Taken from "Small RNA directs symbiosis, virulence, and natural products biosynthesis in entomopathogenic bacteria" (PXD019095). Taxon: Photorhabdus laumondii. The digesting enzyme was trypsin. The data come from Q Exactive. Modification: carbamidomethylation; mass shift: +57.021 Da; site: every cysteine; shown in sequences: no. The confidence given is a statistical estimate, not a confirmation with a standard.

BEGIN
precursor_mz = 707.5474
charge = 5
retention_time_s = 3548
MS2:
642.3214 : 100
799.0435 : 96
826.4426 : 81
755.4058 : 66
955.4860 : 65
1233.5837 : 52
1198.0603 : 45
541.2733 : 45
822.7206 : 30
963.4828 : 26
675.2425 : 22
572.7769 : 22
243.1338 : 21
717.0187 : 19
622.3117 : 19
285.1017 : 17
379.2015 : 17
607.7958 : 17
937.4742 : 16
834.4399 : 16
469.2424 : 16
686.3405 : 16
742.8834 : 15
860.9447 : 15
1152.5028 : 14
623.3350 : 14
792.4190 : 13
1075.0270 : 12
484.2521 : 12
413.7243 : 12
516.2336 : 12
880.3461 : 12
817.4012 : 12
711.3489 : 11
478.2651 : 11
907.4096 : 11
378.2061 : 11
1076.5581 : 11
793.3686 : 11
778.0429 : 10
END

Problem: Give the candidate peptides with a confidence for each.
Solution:
1. M(ox)HQFDKVELVQIVHPDESMDALEALTGHAEK | high

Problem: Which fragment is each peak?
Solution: [(243.1338, "internal EL"), (285.1017, "b2"), (378.2061, "y7^2"), (413.7243, "y8^2"), (469.2424, "y9-H2O^2"), (484.2521, "y4"), (516.2336, "b8^2"), (541.2733, "y5"), (572.7769, "b9^2"), (622.3117, "b10^2"), (642.3214, "y6"), (686.3405, "b11^2"), (717.0187, "b18^3"), (742.8834, "b12^2"), (755.4058, "y7"), (792.4190, "b13^2"), (799.0435, "b20^3"), (822.7206, "b21^3"), (826.4426, "y8"), (860.9447, "b14^2"), (937.4742, "y9-H2O"), (955.4860, "y9"), (1075.0270, "b18^2"), (1198.0603, "b20^2"), (1233.5837, "b21^2")]

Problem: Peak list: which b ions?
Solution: b2, b8, b9, b10, b11, b12, b13, b14, b18, b20 and b21.

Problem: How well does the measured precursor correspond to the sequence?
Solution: m/z (calc) = 707.5466; error = +1.1 ppm.